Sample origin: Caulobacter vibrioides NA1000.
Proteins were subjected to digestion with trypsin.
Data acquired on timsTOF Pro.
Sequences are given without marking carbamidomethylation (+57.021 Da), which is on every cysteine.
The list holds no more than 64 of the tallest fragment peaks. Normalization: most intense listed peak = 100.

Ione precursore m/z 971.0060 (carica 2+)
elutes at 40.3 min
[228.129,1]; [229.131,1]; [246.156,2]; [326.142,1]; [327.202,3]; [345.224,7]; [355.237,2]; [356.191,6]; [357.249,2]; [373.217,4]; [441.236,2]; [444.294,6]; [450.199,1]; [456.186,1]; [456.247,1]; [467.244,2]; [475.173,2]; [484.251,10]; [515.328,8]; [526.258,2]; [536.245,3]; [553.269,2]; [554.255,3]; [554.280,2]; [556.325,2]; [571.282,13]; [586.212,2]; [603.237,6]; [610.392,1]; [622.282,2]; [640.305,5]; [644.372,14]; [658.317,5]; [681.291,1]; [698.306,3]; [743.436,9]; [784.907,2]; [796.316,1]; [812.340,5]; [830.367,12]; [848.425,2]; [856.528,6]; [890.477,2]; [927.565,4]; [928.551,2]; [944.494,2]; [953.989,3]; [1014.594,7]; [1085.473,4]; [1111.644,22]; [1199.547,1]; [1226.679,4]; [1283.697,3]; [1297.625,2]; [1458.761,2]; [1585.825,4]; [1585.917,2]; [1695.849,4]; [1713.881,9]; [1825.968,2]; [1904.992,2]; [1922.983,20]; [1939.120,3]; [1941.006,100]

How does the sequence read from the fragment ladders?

The precursor has m/z 971.0060 and charge 2+, which gives a neutral mass of 1939.997 Da.

Reading the y ions from the C-terminus, with water plus a proton (19.018) as the start:
y2 246.156: +227.138 = a gap that may be A + R, or L/I + N, or Q + V (this step gives no order)
y3 345.224: +99.068 = V
y4 444.294: +99.070 = V
y5 515.328: +71.034 = A
y6 644.372: +129.044 = E
y7 743.436: +99.064 = V
y8 856.528: +113.092 = L/I
y9 927.565: +71.037 = A
y10 1014.594: +87.029 = S
y11 1111.644: +97.050 = P
y12 1226.679: +115.035 = D
y13 1283.697: +57.018 = G
y? 1585.825: +302.128 = an open gap
y? 1713.881: +128.056 = Q
From the last y ion to the intact peptide (MH+): 227.12 = a gap that may be A + R, or L/I + N, or Q + V (this step gives no order)

Starting from a proton (1.007), the b series reads from the N-terminus:
b? 356.191: +355.184 = an open gap
b? 484.251: +128.060 = Q
b? 571.282: +87.031 = S
b? 658.317: +87.035 = S
b? 830.367: +172.050 = a gap that may be D + G (this step gives no order)
b? 1085.473: +255.106 = an open gap
b? 1297.625: +212.152 = a gap that may be L/I + V (this step gives no order)
b? 1695.849: +398.224 = an open gap
Gap between the last b ion and the whole peptide (MH+, less water): 227.15 = a gap that may be A + R, or K + V, or L/I + N, or Q + V (this step gives no order)

From these steps alone: (227.12 Da)QQSSGDPSALVEAVV(227.138 Da). Read L as L or I.

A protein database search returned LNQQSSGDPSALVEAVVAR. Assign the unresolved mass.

- LN: calculated 227.127, observed 227.12
- AR: calculated 227.138, observed 227.138
The whole peptide comes to 1939.996 Da, against 1939.997 measured.

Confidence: 99%
Identified fragments:
- 1941.006: parent
- 1111.644: y11
- 644.372: y6
- 571.282: b5
- 830.367: b8
- 484.251: b4
- 743.436: y7
- 1713.881: y17
- 515.328: y5
- 1014.594: y10
- 345.224: y3
- 356.191: b3
- 856.528: y8
- 444.294: y4
- 812.340: b8-H2O
- 640.305: b6-H2O
- 658.317: b6
- 1085.473: b11
- 1226.679: y12
- 927.565: y9
- 1695.849: b17
- 1585.825: y16
- 698.306: b7-NH3
- 1283.697: y13
- 554.255: b5-NH3
- 556.325: y11²⁺
- 553.269: b5-H2O
- 1297.625: b13
- 784.907: y16-NH3²⁺
- 848.425: y17-H2O²⁺
- 246.156: y2
- 229.131: y2-NH3